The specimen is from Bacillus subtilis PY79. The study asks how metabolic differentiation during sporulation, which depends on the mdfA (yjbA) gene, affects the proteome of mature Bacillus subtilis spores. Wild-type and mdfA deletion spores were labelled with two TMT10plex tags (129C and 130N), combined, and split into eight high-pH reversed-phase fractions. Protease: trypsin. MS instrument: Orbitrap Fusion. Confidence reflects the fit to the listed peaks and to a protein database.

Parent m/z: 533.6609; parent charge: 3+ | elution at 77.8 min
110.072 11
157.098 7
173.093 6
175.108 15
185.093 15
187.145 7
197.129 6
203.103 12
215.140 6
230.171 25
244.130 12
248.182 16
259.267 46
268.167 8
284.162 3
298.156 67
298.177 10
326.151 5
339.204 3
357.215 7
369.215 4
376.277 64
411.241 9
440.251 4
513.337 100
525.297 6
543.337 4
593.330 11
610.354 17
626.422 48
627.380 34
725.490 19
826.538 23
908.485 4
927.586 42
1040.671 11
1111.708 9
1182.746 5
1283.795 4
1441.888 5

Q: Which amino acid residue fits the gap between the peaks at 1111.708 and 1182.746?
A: Peak-to-peak difference 71.038; matches alanine (A), residue mass 71.037.

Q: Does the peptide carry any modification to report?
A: Yes. Modification list: a TMT 6/10/11-plex tag on K13.

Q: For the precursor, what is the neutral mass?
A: 1597.961 Da, found by subtracting 1.00728 from the m/z and multiplying the difference by 3.

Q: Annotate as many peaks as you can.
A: 376.277 is y1+ | 513.337 is y2+ | 626.422 is y3+ | 725.490 is y4+ | 826.538 is y5+ | 927.586 is y6+ | 1040.671 is y7+ | 1111.708 is y8+ | 1182.746 is y9+ | 1283.795 is y10+ | 203.103 is b2+ | 185.093 is b2-H2O+ | 298.177 is b3-H2O+ | 175.108 is a2+ | 173.093 is int TA | 187.145 is int TL-CO | 197.129 is int TL-H2O | 215.140 is int TL | 244.130 is int TAA | 357.215 is int LTAA | 110.072 is imm(H) | 230.171 is cleaved tag

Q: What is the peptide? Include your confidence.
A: TTLTAAITTVLHK[+229.1629] 99%